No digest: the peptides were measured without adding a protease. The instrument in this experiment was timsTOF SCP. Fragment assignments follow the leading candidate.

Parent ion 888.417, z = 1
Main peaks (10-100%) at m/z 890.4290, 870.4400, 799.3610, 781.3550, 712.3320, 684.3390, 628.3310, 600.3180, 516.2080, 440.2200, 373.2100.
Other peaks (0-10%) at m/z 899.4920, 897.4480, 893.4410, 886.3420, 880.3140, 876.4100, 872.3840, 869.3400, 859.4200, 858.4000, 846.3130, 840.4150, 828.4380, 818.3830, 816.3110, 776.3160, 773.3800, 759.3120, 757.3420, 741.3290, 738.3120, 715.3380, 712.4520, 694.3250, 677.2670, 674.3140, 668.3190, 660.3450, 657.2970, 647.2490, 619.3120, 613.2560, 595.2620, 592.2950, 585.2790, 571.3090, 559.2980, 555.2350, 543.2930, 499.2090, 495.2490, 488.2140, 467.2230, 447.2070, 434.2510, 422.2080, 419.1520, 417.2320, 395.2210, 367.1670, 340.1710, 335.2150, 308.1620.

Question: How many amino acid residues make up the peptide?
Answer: The peptide has 9 residues.

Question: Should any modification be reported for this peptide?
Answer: The answer is no.

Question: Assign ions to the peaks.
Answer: b7+ at 712.3320, y7+ at 628.3310, y4+ at 373.2100, b8+ at 799.3610, a7+ at 684.3390, b5+ at 516.2080, b8-H2O+ at 781.3550, b7-H2O+ at 694.3250, y6+ at 571.3090, a5+ at 488.2140, b6+ at 613.2560, b6-H2O+ at 595.2620

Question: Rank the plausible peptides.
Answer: MEGPTPVSA
Probability correct: 99%
Competing matches: none in contention

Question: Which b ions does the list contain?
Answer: b5, b6, b7 and b8.